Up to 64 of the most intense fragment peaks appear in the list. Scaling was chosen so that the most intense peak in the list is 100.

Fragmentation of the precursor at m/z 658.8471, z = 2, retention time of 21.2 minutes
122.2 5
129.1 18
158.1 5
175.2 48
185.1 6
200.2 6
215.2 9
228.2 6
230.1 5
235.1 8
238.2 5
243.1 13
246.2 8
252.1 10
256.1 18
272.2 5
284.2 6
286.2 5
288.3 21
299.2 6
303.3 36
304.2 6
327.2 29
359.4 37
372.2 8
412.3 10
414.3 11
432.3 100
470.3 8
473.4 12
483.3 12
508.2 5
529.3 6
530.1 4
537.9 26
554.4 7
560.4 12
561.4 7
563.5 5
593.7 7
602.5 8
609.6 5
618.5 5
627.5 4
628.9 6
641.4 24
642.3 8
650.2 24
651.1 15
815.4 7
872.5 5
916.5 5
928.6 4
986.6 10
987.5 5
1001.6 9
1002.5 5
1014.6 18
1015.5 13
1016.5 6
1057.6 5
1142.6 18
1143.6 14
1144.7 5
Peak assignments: y1-NH3 158.1, y1 175.2, a2 215.2, b2 243.1, y2-NH3 286.2, y2 303.3, y5^2 359.4, b3 372.2, y3-H2O 414.3, y3 432.3, y7^2 473.4, y8^2 537.9, y4 561.4, y9^2 602.5, precursor-H2O^2 650.2, y6-NH3 815.4, y7-NH3 928.6, a8 986.6, b8 1014.6, b8 isotope 1015.5, y8-NH3 1057.6, b9 1142.6, b9 isotope 1143.6
Best candidate: IEEIDREEKR - 99%
PTMs: none
Monoisotopic mass: 1315.6732 Da
Source protein: 73 kDa paraflagellar rod protein (PFRC, Q26789)
Protein's organism: Trypanosoma brucei
Neutral mass: 1315.680 Da

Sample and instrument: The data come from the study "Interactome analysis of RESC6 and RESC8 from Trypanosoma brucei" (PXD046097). The sample under study is from Trypanosoma brucei. Conditions of this sample: strain: procyclic form 29-13; material: mitochondrial extract; extract: streptavidin pulldown of biotinylated proteins; genotype: RESC6-TurboID, RESC14 RNAi. The protein sample was treated with trypsin for digestion. Fragmentation: HCD; instrument: Orbitrap Fusion Lumos. MS2 resolution: low (0.5 m/z tolerance).